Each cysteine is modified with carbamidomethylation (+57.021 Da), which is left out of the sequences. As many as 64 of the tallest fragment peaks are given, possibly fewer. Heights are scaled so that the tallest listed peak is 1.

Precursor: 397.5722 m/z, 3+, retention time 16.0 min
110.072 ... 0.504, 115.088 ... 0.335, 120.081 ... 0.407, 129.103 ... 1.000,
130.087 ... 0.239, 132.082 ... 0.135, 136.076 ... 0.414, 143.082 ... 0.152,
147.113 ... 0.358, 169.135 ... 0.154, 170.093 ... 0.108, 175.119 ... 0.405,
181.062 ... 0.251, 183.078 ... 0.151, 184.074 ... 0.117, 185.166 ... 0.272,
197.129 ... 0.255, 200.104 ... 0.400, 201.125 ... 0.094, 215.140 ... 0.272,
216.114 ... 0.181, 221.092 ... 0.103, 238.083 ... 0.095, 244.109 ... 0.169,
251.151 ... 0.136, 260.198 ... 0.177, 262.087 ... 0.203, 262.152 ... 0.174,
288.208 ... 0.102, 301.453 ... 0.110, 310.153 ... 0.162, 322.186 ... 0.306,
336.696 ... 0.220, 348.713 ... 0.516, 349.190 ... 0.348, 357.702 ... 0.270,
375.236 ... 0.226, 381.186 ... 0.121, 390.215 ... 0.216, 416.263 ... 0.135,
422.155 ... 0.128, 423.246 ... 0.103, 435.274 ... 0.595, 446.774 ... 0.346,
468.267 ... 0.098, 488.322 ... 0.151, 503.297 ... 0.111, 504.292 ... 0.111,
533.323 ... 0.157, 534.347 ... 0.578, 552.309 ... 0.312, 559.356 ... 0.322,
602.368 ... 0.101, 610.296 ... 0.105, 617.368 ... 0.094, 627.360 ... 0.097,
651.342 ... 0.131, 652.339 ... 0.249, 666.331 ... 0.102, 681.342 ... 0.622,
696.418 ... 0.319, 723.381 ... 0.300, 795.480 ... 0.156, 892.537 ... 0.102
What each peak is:
175.119: y1 +R
488.322: y4 +VIT
559.356: y5 +A
696.418: y6 +H
348.713: y6^2+
795.480: y7 +V
892.537: y8 +P
446.774: y8^2+
200.104: b2 +AQ
183.078: b2-NH3
504.292: internal-PVHAV
110.072: imm H
Match: AQVPVHAVITR
Probability correct: 98%
Modifications: none | Explained intensity: 23% | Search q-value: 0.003 | Cleavage: one end was not made by the enzyme | Residues whose order the peaks leave open: A1-Q2, V8-T10

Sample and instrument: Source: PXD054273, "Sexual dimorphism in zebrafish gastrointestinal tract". Sample species: Danio rerio. Sample details: material: gastrointestinal tract. The enzyme used for digestion was trypsin. Spectra from Q Exactive HF, fragmentation method HCD.